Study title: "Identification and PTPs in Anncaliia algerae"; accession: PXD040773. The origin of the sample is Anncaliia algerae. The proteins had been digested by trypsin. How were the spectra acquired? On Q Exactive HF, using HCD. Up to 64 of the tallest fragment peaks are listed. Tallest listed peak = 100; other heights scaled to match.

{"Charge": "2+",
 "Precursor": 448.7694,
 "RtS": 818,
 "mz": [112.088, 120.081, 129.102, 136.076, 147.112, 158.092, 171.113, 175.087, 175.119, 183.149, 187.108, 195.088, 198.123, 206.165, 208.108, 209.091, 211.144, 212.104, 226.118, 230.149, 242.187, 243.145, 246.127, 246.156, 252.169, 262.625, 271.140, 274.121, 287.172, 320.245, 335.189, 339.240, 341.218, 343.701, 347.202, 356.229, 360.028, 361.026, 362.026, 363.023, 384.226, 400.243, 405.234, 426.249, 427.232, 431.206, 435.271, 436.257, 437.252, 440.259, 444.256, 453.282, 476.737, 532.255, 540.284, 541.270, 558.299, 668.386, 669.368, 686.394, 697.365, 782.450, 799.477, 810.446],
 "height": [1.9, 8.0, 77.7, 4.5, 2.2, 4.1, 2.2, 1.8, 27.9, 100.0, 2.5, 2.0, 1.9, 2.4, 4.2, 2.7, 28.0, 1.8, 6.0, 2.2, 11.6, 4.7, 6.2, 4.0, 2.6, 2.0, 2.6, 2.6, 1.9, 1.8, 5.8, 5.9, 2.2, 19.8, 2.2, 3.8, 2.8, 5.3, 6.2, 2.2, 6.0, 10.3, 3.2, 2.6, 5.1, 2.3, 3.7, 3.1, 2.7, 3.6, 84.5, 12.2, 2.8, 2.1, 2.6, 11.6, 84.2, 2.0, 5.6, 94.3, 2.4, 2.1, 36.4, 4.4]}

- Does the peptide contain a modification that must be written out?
  No.

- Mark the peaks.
  175.119 (y1), 246.156 (y2), 347.202 (y3), 444.256 (y4), 558.299 (y5), 686.394 (y6), 343.701 (y6^2+), 799.477 (y7), 400.243 (y7^2+), 211.144 (b2), 339.240 (b3), 453.282 (b4), 158.092 (y1-17), 426.249 (y4-18), 427.232 (y4-17), 540.284 (y5-18), 541.270 (y5-17), 271.140 (y5-17^2+), 668.386 (y6-18), 669.368 (y6-17), 335.189 (y6-17^2+), 782.450 (y7-17), 435.271 (b4-18), 436.257 (b4-17), 183.149 (a2), 440.259 (prec-17^2+), 212.104 (internal-NP), 242.187 (internal-LK), 243.145 (internal-KN), 356.229 (internal-LKN), 112.088 (imm R-17)

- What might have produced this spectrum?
  PLKNPTAR - 99%

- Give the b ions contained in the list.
  b2, b3 and b4.

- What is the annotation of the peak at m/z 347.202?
  Peak at m/z 347.202, assigned y3: the last 3 residues (TAR), charge 1+.

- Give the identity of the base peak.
  The ion a2 gives the peak at m/z 183.149; it corresponds to the first 2 residues (PL), charge 1+, minus CO.